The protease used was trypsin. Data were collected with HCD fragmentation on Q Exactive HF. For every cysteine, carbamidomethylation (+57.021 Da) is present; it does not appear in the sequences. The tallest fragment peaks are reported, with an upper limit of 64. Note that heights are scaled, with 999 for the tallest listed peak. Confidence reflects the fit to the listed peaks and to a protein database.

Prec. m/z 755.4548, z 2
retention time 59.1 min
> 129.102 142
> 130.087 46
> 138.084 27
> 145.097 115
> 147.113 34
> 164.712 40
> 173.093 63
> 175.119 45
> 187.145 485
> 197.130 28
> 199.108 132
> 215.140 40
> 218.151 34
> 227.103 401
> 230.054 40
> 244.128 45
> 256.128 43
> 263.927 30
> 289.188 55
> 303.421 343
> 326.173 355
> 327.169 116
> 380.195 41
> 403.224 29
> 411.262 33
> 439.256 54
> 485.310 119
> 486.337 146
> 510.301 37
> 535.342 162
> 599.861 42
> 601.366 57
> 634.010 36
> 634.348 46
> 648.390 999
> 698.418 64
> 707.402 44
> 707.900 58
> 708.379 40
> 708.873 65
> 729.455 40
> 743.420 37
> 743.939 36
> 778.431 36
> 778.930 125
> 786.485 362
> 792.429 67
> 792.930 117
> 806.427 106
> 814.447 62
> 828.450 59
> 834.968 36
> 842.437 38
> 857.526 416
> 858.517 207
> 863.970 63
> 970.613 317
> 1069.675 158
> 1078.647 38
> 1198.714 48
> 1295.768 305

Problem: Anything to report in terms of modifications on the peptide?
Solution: The answer is no.

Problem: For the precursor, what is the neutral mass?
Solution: Neutral mass = 2 × (m/z − 1.00728) = 1508.895 Da.

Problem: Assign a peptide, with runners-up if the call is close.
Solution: TIPEVLAGKDVLVR
How sure: 0.99

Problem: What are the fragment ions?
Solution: y1 (175.12), a2 (187.15), b2-H2O (197.13), internal PE-CO (199.11), b2 (215.14), internal PE (227.10), internal KD (244.13), internal PEV (326.17), internal IPEV (439.26), y4 (486.34), y10++ (535.34), y11++ (599.86), y5 (601.37), y12++ (648.39), y6 (729.46), y7 (786.49), y8 (857.53), y9 (970.61), y10 (1069.68), y11 (1198.71), y12 (1295.77)

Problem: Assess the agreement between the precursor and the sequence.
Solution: The m/z should be 755.4536 in theory, so the error is +1.6 ppm.

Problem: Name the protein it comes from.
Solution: ATP-dependent RNA helicase (Dvir\GJ19298, B4M1G4), residues 293 to 306.